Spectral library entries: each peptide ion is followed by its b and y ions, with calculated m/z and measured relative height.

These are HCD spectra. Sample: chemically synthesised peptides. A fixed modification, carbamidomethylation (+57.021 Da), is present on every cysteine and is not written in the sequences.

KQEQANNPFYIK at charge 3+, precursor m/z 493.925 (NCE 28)
mz[147.113] = 15 [y1]
mz[257.161] = 5 [b2]
mz[257.635] = 8 [b4++]
mz[260.197] = 10 [y2]
mz[293.153] = 3 [b5++]
mz[334.194] = 58 [y5++]
mz[350.175] = 4 [b6++]
mz[386.203] = 8 [b3]
mz[391.216] = 3 [y6++]
mz[407.196] = 12 [b7++]
mz[423.260] = 18 [y3]
mz[514.262] = 20 [b4]
mz[570.329] = 22 [y4]
mz[585.299] = 28 [b5]
mz[667.381] = 100 [y5]
mz[699.342] = 25 [b6]
mz[781.424] = 18 [y6]
mz[813.385] = 13 [b7]
mz[895.467] = 9 [y7]

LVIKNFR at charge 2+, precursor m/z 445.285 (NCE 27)
mz[175.119] = 3 [y1]
mz[213.160] = 38 [b2]
mz[282.666] = 5 [y4++]
mz[322.187] = 2 [y2]
mz[326.244] = 2 [b3]
mz[339.208] = 49 [y5++]
mz[388.742] = 29 [y6++]
mz[436.230] = 25 [y3]
mz[564.325] = 48 [y4]
mz[677.409] = 100 [y5]
mz[776.478] = 8 [y6]

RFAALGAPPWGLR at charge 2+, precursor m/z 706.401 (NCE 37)
mz[175.119] = 89 [y1]
mz[288.203] = 8 [y2]
mz[304.177] = 6 [b2]
mz[344.200] = 15 [b7++]
mz[345.224] = 8 [y3]
mz[363.208] = 3 [y6++]
mz[375.214] = 4 [b3]
mz[392.727] = 8 [b8++]
mz[446.251] = 4 [b4]
mz[559.335] = 5 [b5]
mz[562.804] = 4 [b11++]
mz[616.357] = 20 [b6]
mz[628.357] = 7 [y5]
mz[687.394] = 100 [b7]
mz[725.409] = 39 [y6]
mz[784.446] = 8 [b8]
mz[796.446] = 7 [y7]
mz[853.468] = 34 [y8]
mz[966.552] = 25 [y9]
mz[1037.589] = 22 [y10]
mz[1067.578] = 11 [b10]
mz[1108.626] = 36 [y11]
mz[1124.600] = 16 [b11]
mz[1237.684] = 10 [b12]
mz[1255.695] = 42 [y12]

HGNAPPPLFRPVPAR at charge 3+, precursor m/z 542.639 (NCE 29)
mz[175.119] = 7 [y1]
mz[195.088] = 28 [b2]
mz[239.114] = 2 [b5++]
mz[287.640] = 3 [b6++]
mz[309.131] = 10 [b3]
mz[380.168] = 19 [b4]
mz[477.220] = 2 [b5]
mz[539.330] = 7 [y5]
mz[544.293] = 2 [b10++]
mz[575.348] = 10 [y10++]
mz[623.875] = 74 [y11++]
mz[642.354] = 2 [b12++]
mz[659.393] = 32 [y12++]
mz[716.415] = 56 [y13++]
mz[726.399] = 4 [b14++]
mz[744.925] = 100 [y14++]

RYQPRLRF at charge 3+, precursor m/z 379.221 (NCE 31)
mz[166.086] = 34 [y1]
mz[320.172] = 100 [b2]
mz[322.187] = 16 [y2]
mz[344.716] = 8 [y5++]
mz[351.196] = 29 [b5++]
mz[407.738] = 13 [b6++]
mz[408.746] = 24 [y6++]
mz[435.271] = 61 [y3]
mz[448.230] = 47 [b3]
mz[490.277] = 87 [y7++]
mz[545.283] = 18 [b4]

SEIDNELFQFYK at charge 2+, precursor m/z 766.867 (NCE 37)
mz[147.113] = 26 [y1]
mz[217.082] = 100 [b2]
mz[310.176] = 36 [y2]
mz[330.166] = 3 [b3]
mz[445.193] = 6 [b4]
mz[457.245] = 41 [y3]
mz[585.303] = 22 [y4]
mz[688.278] = 3 [b6]
mz[732.372] = 34 [y5]
mz[845.456] = 17 [y6]
mz[974.498] = 6 [y7]
mz[1088.541] = 8 [y8]
mz[1203.568] = 13 [y9]
mz[1316.652] = 3 [y10]

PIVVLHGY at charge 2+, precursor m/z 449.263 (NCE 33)
mz[182.081] = 7 [y1]
mz[211.144] = 49 [b2]
mz[239.103] = 6 [y2]
mz[310.213] = 18 [b3]
mz[330.216] = 10 [b6++]
mz[358.726] = 4 [b7++]
mz[376.162] = 100 [y3]
mz[409.281] = 18 [b4]
mz[489.246] = 25 [y4]
mz[522.365] = 8 [b5]
mz[588.314] = 19 [y5]
mz[659.424] = 1 [b6]
mz[687.382] = 56 [y6]
mz[800.466] = 18 [y7]

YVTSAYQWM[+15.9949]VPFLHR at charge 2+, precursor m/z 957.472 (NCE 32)
mz[175.119] = 17 [y1]
mz[263.139] = 26 [b2]
mz[312.178] = 21 [y2]
mz[364.187] = 12 [b3]
mz[425.262] = 8 [y3]
mz[522.256] = 9 [b5]
mz[572.330] = 2 [y4]
mz[669.383] = 100 [y5]
mz[685.319] = 6 [b6]
mz[696.848] = 6 [y10++]
mz[732.366] = 2 [y11++]
mz[768.452] = 24 [y6]
mz[775.882] = 2 [y12++]
mz[813.378] = 8 [b7]
mz[826.406] = 9 [y13++]
mz[915.487] = 26 [y7]
mz[999.457] = 2 [b8]
mz[1101.566] = 40 [y8]
mz[1146.492] = 2 [b9]
mz[1229.625] = 22 [y9]
mz[1392.688] = 15 [y10]
mz[1463.725] = 5 [y11]
mz[1550.757] = 3 [y12]

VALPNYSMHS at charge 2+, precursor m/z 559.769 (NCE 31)
mz[106.050] = 8 [y1]
mz[171.113] = 58 [b2]
mz[243.109] = 15 [y2]
mz[284.197] = 7 [b3]
mz[374.149] = 6 [y3]
mz[418.174] = 55 [y7++]
mz[461.181] = 10 [y4]
mz[474.716] = 11 [y8++]
mz[624.245] = 14 [y5]
mz[738.288] = 19 [y6]
mz[835.340] = 100 [y7]
mz[948.424] = 9 [y8]
mz[1019.461] = 8 [y9]

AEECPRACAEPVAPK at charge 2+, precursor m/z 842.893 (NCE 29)
mz[147.113] = 11 [y1]
mz[201.087] = 5 [b2]
mz[244.166] = 100 [y2]
mz[315.203] = 28 [y3]
mz[330.130] = 2 [b3]
mz[487.695] = 2 [b8++]
mz[490.160] = 1 [b4]
mz[511.324] = 20 [y5]
mz[523.213] = 2 [b9++]
mz[587.734] = 8 [b10++]
mz[598.316] = 2 [y11++]
mz[636.261] = 11 [b11++]
mz[678.332] = 5 [y12++]
mz[685.795] = 5 [b12++]
mz[721.314] = 5 [b13++]
mz[742.853] = 7 [y13++]
mz[807.374] = 1 [y14++]
mz[871.434] = 1 [y8]
mz[942.471] = 1 [y9]
mz[974.382] = 5 [b8]
mz[1045.419] = 4 [b9]
mz[1174.462] = 41 [b10]
mz[1195.625] = 1 [y11]
mz[1370.583] = 20 [b12]
mz[1441.620] = 56 [b13]

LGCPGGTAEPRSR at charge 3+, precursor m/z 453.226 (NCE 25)
mz[171.113] = 3 [b2]
mz[258.156] = 3 [y4++]
mz[331.143] = 12 [b3]
mz[437.230] = 2 [y8++]
mz[465.741] = 6 [y9++]
mz[514.268] = 100 [y10++]
mz[515.305] = 1 [y4]
mz[594.283] = 9 [y11++]
mz[622.794] = 21 [y12++]